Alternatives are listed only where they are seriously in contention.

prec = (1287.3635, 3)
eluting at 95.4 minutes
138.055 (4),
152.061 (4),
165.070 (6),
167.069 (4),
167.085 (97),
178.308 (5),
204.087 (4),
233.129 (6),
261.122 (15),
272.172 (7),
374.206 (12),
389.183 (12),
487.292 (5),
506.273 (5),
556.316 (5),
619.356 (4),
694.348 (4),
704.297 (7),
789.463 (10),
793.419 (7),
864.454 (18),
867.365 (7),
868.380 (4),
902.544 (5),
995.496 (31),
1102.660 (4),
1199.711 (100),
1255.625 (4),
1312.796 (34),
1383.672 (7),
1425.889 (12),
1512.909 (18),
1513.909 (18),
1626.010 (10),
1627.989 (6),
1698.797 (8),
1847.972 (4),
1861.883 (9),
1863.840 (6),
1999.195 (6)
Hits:
1. LLSHDQVAMPYQWEYPYLLSILPSLLGLLSFPR (prob. 90%)
Modified residues: none; Molecular formula: C185H279N41O47S; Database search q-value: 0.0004; Species: Homo sapiens; Residues the ladder does not order: L1-Q6, P10-Y11, W13-E14, P16-L18, S24-L25, G27-L28, S30-F31, P32-R33
Peaks accounted for: y2 at 272.172; y4 at 506.273; y5 at 619.356; y7 at 789.463; y8 at 902.544; y10 at 1102.660; y11 at 1199.711; y12 at 1312.796; y13 at 1425.889; y14 at 1512.909; y15 at 1626.010; y18 at 1999.195; b6 at 694.348; b7 at 793.419; b8 at 864.454; b9 at 995.496; b11 at 1255.625; b12 at 1383.672; b14 at 1698.797; internal-PY-CO at 233.129; internal-PY at 261.122; internal-PYL at 374.206; internal-PYQ at 389.183; internal-PYLL at 487.292; internal-PYQWEY at 867.365; y14 13C at 1513.909

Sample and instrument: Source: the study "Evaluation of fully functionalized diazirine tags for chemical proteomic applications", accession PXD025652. The sample comes from Homo sapiens. Protein cleavage by trypsin. Measured on Orbitrap Fusion Lumos (HCD).